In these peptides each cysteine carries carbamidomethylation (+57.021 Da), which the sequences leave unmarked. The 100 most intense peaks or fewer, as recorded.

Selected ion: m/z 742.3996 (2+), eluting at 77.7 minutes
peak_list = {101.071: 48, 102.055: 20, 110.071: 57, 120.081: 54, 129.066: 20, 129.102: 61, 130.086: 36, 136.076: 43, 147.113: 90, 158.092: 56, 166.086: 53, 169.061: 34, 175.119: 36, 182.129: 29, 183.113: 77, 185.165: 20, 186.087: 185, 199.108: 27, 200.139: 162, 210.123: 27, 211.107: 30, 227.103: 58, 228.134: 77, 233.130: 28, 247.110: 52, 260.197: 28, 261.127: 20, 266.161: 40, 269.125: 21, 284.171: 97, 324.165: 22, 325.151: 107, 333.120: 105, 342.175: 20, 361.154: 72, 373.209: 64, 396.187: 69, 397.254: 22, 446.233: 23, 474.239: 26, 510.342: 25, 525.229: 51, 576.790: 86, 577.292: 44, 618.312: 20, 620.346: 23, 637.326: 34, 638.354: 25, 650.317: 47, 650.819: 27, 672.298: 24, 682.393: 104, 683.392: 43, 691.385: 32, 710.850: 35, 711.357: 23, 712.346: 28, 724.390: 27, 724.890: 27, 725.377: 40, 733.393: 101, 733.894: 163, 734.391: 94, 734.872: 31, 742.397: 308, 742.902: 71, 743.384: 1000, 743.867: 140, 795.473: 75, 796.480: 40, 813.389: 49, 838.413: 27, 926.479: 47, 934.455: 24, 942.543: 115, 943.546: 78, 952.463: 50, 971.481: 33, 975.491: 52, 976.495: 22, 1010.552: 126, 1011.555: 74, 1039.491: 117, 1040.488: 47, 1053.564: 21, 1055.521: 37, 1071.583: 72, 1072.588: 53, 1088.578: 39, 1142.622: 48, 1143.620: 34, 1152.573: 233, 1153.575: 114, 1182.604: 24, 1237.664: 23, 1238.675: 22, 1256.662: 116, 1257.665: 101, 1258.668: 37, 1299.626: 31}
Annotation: 147.113 y1, 284.171 y2, 397.254 y3, 510.342 y4, 682.393 y6, 795.473 y7, 942.543 y8, 1071.583 y9, 1142.622 y10, 1256.662 y11, 228.134 b2, 342.175 b3, 129.102 y1-H2O, 130.086 y1-NH3, 266.161 y2-H2O, 1053.564 y9-H2O, 210.123 b2-H2O, 211.107 b2-NH3, 324.165 b3-H2O, 325.151 b3-NH3, 396.187 b4-NH3, 525.229 b5-NH3, 672.298 b6-NH3, 1182.604 b11-H2O, 101.071 a1, 200.139 a2, 733.393 p-H2O++, 733.894 p-NH3++, 742.397 p++, 102.055 imm E, 110.071 imm H, 120.081 imm F, 683.392 y6 13C, 734.391 p-NH3++ 13C, 742.902 p++ 13C, 796.480 y7 13C, 943.546 y8 13C, 1072.588 y9 13C, 1143.620 y10 13C, 1257.665 y11 13C, 1258.668 y11 13C2
First choice: QVNAEFLGDLIHK [confident]
Modified residues: none
Molecular formula: C67H106N18O20
Bond coverage: 10 of 12
Protein: Acetylglutamate kinase (argB, A0A6N2X1T2)
Location: 127-139
Protein's organism: Bacteroides intestinalis
Neutral mass: 1482.785 Da
Order not shown by the fragments: Q1-V2, G8-D9
Looks chimeric with: NAM(+15.99)LSNM(+15.99)ACSLIK (2+, m/z 742.85): 186.087 b2, 260.197 y2, 333.120 b3, 620.346 y5, 691.385 y6, 838.413 y7, 952.463 y8, 1039.491 y9, 1152.573 y10

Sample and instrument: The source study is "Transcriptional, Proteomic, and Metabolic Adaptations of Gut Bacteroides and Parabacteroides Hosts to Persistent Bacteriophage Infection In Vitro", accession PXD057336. Proteolysis was carried out with trypsin. Spectra from Orbitrap Exploris 480, fragmentation method HCD.